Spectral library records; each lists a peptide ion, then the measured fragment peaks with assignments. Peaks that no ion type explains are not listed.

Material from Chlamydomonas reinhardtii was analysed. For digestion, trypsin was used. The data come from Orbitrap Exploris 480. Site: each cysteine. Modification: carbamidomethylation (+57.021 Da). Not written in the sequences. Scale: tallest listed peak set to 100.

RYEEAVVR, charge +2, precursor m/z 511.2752
157.11	11	y1-H2O
158.09	16	y1-NH3
175.12	100	y1
257.16	16	y2-NH3
274.19	4	y2
421.22	5	a3
444.29	16	y4
449.21	4	b3
502.27	5	precursor-H2O^2
502.76	97	precursor-NH3^2
550.26	4	a4
573.34	17	y5
578.26	16	b4
632.27	7	b5-NH3
649.30	30	b5
702.38	19	y6
720.37	21	a6
731.34	11	b6-NH3
748.36	54	b6
819.44	28	a7
847.43	33	b7
865.44	35	y7
Confidence: secure, 99%

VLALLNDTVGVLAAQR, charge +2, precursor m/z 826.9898
175.12	41	y1
185.13	13	LA internal
185.17	21	a2
213.16	33	b2
228.13	8	LN internal
284.20	59	b3
298.21	15	LAL internal
303.18	5	y2
369.29	16	a4
374.22	8	y3
397.28	24	b4
411.30	9	LALL internal
445.25	7	y4
510.36	8	b5
558.34	17	y5
714.43	31	y7
813.50	30	y8
914.55	35	y9
1029.57	49	y10
1125.61	5	y11-H2O
1126.59	13	y11-NH3
1143.62	100	y11
1239.68	7	y12-NH3
1256.70	47	y12
1369.79	10	y13
1440.82	9	y14
Confidence: secure, 99%

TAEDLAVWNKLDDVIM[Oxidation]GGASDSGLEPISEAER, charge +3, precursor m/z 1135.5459
302.13	6	b3
375.20	13	y3
401.21	10	y7^2
417.16	9	b4
502.25	6	a5
512.24	9	b5-H2O
530.25	7	b5
583.28	10	b6-H2O
591.28	25	y5
601.28	18	b6
621.33	6	b11^2
682.34	8	b7-H2O
700.35	15	b7
736.36	11	b13^2
801.41	100	y7
886.44	7	b8
930.45	30	y8
1043.54	12	y9
1100.56	22	y10
1130.53	39	y22-NH3^2
1187.59	39	y11
1241.65	6	b11
1302.62	21	y12
1353.14	6	y25^2
1371.65	5	y13-H2O
1389.65	38	y13
1460.69	9	y14
1471.71	15	b13
1517.72	13	y15
1570.77	10	b14
1574.73	32	y16
1657.77	9	y17-CH4SO
1683.87	7	b15
1721.77	11	y17
Confidence: secure, 99%

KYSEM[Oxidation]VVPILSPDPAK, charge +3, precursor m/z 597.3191
200.14	21	y2-H2O
201.12	17	y2-NH3
218.15	9	y2
264.14	10	y5^2
315.20	65	y3
324.23	9	PIL internal
328.14	25	b5^2
411.26	8	PILS internal
413.21	9	y4-NH3
463.19	13	SEM[Oxidation]V internal
469.27	12	y9^2
508.24	12	b4
527.28	40	y5
591.28	16	b5-CH4SO
614.32	39	y6
623.34	19	PILSPD internal
655.28	50	b5
690.35	18	b6-CH4SO
727.40	48	y7
754.35	75	b6
840.48	14	y8
853.42	30	b7
937.54	100	y9
1063.56	10	b9
Confidence: secure, 99%

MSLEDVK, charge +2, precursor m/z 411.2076
129.10	50	y1-H2O
130.09	27	y1-NH3
147.11	46	y1
191.09	23	a2
219.08	14	b2
246.18	39	y2
358.16	14	LED internal
361.21	15	y3
445.19	19	SLED internal
472.24	5	y4-H2O
490.25	19	y4
603.34	37	y5
672.35	5	y6-H2O
690.37	100	y6
Confidence: secure, 99%